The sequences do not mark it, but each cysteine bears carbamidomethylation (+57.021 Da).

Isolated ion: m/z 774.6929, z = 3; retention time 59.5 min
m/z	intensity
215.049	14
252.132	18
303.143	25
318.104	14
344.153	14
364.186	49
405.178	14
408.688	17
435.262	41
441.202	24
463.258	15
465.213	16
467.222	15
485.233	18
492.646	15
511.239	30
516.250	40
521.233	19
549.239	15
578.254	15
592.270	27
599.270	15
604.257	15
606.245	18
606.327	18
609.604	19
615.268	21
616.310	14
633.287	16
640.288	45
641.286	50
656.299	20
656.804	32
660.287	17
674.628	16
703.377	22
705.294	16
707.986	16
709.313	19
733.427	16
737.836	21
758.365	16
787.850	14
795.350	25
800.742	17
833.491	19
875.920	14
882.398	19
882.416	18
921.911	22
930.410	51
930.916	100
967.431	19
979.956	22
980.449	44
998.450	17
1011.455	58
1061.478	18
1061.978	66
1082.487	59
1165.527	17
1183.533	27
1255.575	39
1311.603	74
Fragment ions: 303.143 y2; 364.186 b3; 435.262 a4; 463.258 b4; 511.239 y4; 592.270 y10²⁺; 616.310 b6-H2O; 640.288 y5; 656.299 y12²⁺; 656.804 y12²⁺+i; 707.986 y19³⁺; 737.836 y13²⁺; 795.350 y14²⁺; 882.416 y7; 921.911 y17-NH3²⁺; 930.410 y17²⁺; 930.916 y17²⁺+i; 979.956 y18²⁺; 980.449 y18²⁺+i; 1011.455 y8; 1061.478 y19²⁺; 1082.487 y9; 1165.527 y10-H2O; 1183.533 y10; 1311.603 b13
Peptide call: SIYVGNVDYGATAEELEAHFH
Chance of being right: 0.99
Not ruled out: none
Elemental formula: C104H148N26O35
Theoretical neutral mass: 2321.0600 Da
Bond coverage: 13 of 20
Stretches of unproven order: S1-I2, G5-V7, G10-A11, E15-L16, A18-H19, F20-H21

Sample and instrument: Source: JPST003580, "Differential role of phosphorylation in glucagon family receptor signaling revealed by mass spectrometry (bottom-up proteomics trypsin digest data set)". Sample species: Homo sapiens. Conditions of this sample: strain: FreeStyle 293-F; material: cells; treatment: glucagon (1-29); dose: 1 µM; time: 10 min. The peptides result from digestion with trypsin.